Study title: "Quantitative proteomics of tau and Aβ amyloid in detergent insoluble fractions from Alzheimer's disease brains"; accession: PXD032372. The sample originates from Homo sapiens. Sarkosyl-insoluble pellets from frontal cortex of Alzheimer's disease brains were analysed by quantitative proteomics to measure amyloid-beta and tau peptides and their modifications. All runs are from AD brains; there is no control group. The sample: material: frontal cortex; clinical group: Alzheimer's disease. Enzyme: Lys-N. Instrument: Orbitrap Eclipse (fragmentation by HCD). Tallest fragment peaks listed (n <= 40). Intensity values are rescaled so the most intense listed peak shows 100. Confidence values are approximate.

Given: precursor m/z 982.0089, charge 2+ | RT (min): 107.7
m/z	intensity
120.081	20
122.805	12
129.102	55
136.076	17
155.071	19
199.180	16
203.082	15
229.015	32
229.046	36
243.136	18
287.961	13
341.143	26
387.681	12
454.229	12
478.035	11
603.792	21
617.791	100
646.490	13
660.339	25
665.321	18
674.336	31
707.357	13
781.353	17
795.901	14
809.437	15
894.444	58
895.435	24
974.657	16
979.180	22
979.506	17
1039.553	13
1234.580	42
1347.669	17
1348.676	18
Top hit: KAFM[Oxidation]TADLPNELIELLE
Confidence: strong, 90%
Also possible: none close
Mods: oxidation on M4; Calculated mass: 1962.0020 Da; Precursor neutral mass: 1962.003 Da; Stretches of unproven order: K1-D7, P9-E11, I13-E17
Explained peaks: 781.353 [b7], 894.444 [b8], 1234.580 [b11], 617.791 [b11^2], 1347.669 [b12], 674.336 [b12^2], 243.136 [y2-18], 665.321 [b12-18^2], 341.143 [internal PNE], 454.229 [internal LPNE], 120.081 [imm. F], 1348.676 [b12 M+1]